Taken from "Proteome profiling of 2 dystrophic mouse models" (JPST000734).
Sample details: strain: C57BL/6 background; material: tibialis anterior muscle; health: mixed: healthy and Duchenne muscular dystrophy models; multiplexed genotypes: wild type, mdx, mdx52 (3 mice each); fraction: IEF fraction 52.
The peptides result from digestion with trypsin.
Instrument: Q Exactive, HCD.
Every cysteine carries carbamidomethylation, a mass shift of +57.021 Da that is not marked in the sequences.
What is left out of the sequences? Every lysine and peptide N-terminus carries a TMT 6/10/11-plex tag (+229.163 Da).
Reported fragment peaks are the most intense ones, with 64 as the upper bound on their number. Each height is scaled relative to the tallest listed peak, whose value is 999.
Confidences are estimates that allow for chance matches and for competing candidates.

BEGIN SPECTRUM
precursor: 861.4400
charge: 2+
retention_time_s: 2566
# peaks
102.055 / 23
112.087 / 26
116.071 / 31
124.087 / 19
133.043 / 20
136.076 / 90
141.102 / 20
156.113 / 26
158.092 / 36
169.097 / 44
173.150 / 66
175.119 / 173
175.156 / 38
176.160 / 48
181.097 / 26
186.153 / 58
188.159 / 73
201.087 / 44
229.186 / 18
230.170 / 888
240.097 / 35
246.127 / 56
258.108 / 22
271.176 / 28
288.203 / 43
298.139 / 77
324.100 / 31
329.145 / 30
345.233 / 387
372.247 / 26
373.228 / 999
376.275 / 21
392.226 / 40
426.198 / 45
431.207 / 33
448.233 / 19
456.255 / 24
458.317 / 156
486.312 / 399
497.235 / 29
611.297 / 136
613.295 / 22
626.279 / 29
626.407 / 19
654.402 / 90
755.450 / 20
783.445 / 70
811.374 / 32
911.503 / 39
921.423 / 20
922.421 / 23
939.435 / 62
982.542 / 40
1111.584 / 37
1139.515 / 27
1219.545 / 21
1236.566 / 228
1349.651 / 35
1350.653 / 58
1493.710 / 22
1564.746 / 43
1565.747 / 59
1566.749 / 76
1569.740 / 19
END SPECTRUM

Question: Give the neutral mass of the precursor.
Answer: By the relation M = (m/z − 1.00728) × 2, M is 1720.865 Da.

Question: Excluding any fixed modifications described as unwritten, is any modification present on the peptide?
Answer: Yes. On the peptide: methylation on E1.

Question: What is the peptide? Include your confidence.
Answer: E[Methyl]LPAEQAEYCIR
Assignment confidence: 90%

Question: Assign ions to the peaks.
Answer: y1 (175.119) | y2 (288.203) | y3 (448.233) | y4 (611.297) | y6 (811.374) | y7 (939.435) | y9 (1139.515) | y10 (1236.566) | y11 (1349.651) | b1 (373.228) | b2 (486.312) | b4 (654.402) | b5 (783.445) | b6 (911.503) | b7 (982.542) | b8 (1111.584) | y1-NH3 (158.092) | y2-NH3 (271.176) | y3-NH3 (431.207) | y7-H2O (921.423) | y10-NH3 (1219.545) | a1 (345.233) | a2 (458.317) | a4 (626.407) | a5 (755.450) | int(PA-CO) (141.102) | int(PA) (169.097) | int(AE) (201.087) | int(EQ-H2O) (240.097) | int(EQ) (258.108) | int(PAE) (298.139) | int(YC) (324.100) | int(AEQ) (329.145) | int(PAEQ) (426.198) | int(PAEQA) (497.235) | int(PAEQAE) (626.279) | imm. E (102.055) | imm. R-NH3 (112.087) | imm. C(cam) (133.043) | imm. Y (136.076) | tag ion (230.170) | y7-H2O iso1 (922.421) | y11 iso1 (1350.653)

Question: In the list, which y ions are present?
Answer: y1, y2, y3, y4, y6, y7, y9, y10 and y11.